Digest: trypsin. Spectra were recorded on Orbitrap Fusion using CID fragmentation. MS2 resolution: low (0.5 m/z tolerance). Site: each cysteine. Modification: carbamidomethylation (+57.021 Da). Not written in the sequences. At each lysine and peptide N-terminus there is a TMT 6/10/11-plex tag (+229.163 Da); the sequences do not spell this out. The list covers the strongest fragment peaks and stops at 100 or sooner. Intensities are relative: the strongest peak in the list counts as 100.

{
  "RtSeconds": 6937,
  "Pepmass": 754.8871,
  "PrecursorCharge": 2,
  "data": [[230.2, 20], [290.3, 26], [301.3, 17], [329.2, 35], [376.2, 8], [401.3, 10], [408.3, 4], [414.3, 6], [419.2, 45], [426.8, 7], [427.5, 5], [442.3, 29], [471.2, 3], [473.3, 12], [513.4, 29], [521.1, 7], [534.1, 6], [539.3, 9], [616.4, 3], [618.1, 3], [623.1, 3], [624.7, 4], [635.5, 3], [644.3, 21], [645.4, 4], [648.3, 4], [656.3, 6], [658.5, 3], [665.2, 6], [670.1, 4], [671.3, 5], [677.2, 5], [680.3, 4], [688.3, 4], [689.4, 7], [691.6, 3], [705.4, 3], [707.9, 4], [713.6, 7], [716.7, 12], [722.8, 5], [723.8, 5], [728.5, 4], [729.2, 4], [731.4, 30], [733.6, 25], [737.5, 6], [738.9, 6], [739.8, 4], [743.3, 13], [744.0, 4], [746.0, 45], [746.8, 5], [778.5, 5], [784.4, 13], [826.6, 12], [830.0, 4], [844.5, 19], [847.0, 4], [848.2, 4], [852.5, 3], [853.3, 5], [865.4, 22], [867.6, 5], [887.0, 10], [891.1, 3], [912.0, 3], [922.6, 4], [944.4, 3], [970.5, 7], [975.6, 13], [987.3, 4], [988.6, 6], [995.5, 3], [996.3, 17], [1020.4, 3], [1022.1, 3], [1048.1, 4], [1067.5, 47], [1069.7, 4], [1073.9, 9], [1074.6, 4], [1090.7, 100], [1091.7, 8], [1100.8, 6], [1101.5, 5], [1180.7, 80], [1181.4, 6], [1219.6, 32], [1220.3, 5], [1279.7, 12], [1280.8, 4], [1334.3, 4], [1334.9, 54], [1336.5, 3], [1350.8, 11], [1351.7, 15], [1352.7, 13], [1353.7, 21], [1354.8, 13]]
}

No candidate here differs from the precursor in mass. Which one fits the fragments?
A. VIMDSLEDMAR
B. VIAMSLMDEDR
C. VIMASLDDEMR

Which one? B, VIAMSLMDEDR. Compare the matched b and y ions: 7 for A, 19 for B and 13 for C.

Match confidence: 0.99
Fragment matches:
- 290.3: y2
- 419.2: y3
- 665.2: y5
- 778.5: y6
- 865.4: y7
- 996.3: y8
- 1067.5: y9
- 1180.7: y10
- 329.2: b1
- 442.3: b2
- 513.4: b3
- 644.3: b4
- 731.4: b5
- 844.5: b6
- 975.6: b7
- 1090.7: b8
- 1219.6: b9
- 1334.9: b10
- 401.3: y3-H2O
- 648.3: y5-NH3
- 713.6: b5-H2O
- 826.6: b6-H2O
- 301.3: a1
- 414.3: a2
- 616.4: a4
- 746.0: parent-H2O^2
- 645.4: b4 M+1
- 1091.7: b8 M+1